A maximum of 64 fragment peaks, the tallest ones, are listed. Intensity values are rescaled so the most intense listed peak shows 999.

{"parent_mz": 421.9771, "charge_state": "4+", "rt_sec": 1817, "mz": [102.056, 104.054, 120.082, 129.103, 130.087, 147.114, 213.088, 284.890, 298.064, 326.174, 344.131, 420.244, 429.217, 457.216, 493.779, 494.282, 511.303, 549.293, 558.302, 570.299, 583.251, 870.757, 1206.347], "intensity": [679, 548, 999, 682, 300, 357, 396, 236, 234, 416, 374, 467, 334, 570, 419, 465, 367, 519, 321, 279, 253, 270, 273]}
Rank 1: MPDLIEFAEKHNLK (almost certain, 99%)
Mods: none | Elemental formula: C76H121N19O22S | Bond coverage: 7 of 13 | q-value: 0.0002 | Protein: Riboflavin biosynthesis protein RibBA (ribBA, A0A4P6HU99) | Location: 175-188 | Residues whose order the peaks leave open: M1-D3, A8-K10, H11-L13
Peak labels:
imm. F	120.082
y1-H2O	129.103
imm. E	102.056
b4	457.216
imm. M	104.054
y9-H2O^2+	549.293
y7^2+	420.244
y4-NH3	494.282
y8^2+	493.779
int(PDL)	326.174
int(PD)	213.088
b3	344.131
y4	511.303
y1	147.114
a4	429.217
y9^2+	558.302
y1-NH3	130.087
b5	570.299

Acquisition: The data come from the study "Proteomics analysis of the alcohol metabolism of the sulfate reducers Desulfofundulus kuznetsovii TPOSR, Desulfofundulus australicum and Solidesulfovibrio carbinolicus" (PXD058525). The sample: material: cells; genotype: wild type; treatment: electron donor: ethanol; dose: 20 mM; medium: sulfate basal medium with cobalt and vitamin B12; time: mid-exponential phase. The protein sample was treated with trypsin for digestion. Setup: Orbitrap Exploris 480, HCD.